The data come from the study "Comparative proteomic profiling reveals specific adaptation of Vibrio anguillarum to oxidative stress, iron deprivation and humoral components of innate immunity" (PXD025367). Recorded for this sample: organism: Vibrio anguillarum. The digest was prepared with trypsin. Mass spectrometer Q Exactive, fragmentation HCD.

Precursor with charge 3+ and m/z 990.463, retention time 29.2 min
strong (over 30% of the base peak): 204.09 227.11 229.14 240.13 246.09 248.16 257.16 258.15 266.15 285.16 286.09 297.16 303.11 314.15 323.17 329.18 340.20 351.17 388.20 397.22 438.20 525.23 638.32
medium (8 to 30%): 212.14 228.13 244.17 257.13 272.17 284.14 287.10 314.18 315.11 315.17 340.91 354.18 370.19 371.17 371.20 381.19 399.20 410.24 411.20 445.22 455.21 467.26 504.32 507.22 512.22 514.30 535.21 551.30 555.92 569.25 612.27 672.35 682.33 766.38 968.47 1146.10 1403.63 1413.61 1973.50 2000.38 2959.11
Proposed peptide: GMGGLGGGLGSLGGGDFTSTGHQTTQISSCTK
Match probability: 90%
PTMs: none | Explained intensity: 44% | Observed mass: 2968.367 Da | Order taken from the database: G1-G3, L5-Q23, T31-K32
Assigned peaks:
y5	525.23
int(LGS-H2O)	240.13
int(GGLG)	285.16
y4	438.20
y2	248.16
int(QIS)	329.18
y3	351.17
b4	303.11
y6	638.32
int(LGS)	258.15
b3	246.09
int(GGL)	228.13
b9-H2O	682.33
int(GGGD)	287.10
y9	968.47
b6-H2O	455.21
y7	766.38
y5-H2O	507.22
b31-NH3^2	1403.63
int(GLGS)	315.17
b7-H2O	512.22
b8-H2O	569.25